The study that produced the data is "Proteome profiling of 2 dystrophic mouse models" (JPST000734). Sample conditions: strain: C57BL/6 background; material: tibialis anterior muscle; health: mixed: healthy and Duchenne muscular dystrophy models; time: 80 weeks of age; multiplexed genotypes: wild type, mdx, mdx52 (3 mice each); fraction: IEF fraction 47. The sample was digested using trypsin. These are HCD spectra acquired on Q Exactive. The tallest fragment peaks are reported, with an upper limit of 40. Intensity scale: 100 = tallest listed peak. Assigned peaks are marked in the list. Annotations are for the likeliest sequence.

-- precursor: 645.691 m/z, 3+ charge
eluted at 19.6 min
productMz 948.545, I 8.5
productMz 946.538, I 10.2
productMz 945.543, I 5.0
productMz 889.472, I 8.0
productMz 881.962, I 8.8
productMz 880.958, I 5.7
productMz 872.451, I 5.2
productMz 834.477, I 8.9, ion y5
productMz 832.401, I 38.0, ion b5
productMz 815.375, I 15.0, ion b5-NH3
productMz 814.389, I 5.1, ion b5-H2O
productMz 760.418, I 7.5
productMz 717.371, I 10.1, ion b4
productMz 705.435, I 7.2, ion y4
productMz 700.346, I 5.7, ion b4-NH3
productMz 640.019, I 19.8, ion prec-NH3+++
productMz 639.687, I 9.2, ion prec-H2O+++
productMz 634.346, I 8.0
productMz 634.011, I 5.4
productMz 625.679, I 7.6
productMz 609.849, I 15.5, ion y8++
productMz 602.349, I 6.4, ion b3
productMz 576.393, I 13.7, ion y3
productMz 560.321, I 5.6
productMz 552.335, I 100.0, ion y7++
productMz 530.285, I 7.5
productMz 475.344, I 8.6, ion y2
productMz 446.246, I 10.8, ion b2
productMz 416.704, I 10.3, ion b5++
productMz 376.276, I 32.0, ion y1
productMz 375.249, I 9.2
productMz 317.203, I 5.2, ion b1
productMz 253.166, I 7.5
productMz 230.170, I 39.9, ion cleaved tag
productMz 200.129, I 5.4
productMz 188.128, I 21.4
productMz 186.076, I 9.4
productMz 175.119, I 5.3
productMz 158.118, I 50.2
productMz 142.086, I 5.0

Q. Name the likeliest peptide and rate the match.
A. (+229.16)-SERDDLREETVK(+229.16) (prob. 99%)

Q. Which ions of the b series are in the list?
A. b1, b2, b3, b4 and b5.

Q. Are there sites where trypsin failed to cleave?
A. Total missed: 2 (after R3 and R7).